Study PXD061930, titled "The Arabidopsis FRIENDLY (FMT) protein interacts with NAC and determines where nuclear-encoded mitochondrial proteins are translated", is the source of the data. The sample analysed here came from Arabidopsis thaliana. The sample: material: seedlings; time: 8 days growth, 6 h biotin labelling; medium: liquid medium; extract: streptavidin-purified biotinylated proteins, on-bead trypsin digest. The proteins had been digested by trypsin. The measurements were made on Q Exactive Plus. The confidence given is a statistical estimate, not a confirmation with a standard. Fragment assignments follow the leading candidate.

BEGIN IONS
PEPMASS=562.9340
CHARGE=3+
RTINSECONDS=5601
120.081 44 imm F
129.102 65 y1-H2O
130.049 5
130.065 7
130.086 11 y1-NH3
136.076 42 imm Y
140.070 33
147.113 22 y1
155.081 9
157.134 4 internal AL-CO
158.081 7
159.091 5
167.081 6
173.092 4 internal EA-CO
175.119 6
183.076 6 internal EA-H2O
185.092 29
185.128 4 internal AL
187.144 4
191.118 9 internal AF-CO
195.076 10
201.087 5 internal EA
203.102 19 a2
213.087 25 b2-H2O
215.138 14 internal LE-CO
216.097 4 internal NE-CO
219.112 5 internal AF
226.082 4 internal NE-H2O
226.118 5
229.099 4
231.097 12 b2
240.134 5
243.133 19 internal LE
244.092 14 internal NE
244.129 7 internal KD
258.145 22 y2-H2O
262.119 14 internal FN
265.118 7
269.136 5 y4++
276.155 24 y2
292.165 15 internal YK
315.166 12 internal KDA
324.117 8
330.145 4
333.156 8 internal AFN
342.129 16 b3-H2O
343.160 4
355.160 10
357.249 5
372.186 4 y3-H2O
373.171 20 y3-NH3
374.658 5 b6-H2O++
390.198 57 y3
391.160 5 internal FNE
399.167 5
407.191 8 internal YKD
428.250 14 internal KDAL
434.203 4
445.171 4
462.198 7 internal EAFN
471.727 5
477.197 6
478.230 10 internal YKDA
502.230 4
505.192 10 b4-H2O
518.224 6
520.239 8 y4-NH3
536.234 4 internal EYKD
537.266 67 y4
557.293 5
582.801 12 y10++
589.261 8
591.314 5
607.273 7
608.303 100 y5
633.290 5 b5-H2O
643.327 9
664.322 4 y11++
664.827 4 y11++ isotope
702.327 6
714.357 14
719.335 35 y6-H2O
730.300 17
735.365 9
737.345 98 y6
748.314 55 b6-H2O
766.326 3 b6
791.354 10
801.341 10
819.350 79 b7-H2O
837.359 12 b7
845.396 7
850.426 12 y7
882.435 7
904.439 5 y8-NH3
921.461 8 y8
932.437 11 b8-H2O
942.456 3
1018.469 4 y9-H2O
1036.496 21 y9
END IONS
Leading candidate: ETEYKDALEAFNEK (high)
Monoisotopic mass: 1685.7784 Da; Bonds covered: 12 of 13; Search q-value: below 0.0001; Neutral mass: 1685.780 Da